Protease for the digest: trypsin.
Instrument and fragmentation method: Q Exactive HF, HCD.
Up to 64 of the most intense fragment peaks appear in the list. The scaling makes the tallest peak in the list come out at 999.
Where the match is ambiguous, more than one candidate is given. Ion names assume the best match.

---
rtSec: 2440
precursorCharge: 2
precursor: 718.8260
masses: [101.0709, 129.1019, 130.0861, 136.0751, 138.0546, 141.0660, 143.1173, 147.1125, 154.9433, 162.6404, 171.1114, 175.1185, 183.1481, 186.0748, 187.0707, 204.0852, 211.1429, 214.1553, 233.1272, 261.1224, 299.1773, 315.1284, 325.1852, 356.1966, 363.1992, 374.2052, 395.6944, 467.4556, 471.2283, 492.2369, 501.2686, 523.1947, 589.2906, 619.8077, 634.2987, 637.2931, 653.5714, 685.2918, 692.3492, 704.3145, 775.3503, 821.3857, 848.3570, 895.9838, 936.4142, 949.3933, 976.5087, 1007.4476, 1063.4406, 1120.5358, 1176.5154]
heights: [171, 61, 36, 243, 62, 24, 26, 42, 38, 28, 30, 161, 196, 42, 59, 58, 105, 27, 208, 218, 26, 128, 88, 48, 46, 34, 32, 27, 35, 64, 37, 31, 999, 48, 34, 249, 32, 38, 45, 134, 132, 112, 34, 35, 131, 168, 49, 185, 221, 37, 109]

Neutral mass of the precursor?
(m/z − 1.00728) × 2 = 1435.637 Da.

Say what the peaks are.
{"y1": 175.12, "y4": 492.24, "y5": 589.29, "y6": 704.31, "y7": 775.35, "y8": 949.39, "y9": 1063.44, "y10": 1176.52, "y11^2": 637.29, "b2": 261.12, "b3": 374.21, "b7": 848.36, "b3-H2O": 356.20, "b4-NH3": 471.23, "a2": 233.13, "internal PL-CO": 183.15, "internal AD": 187.07, "internal PL": 211.14, "internal PLN": 325.19, "internal PLNC[+71.0371]AD": 685.29, "imm Y": 136.08}

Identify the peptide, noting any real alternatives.
YPLNC[+71.0371]ADPTSER (probable, 90%)

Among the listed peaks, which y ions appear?
y1, y4, y5, y6, y7, y8, y9, y10 and y11.

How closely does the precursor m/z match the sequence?
Calculation gives m/z 718.8274, hence an error of -1.9 ppm.

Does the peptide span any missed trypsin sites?
The peptide contains none.

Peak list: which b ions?
b2, b3 and b7.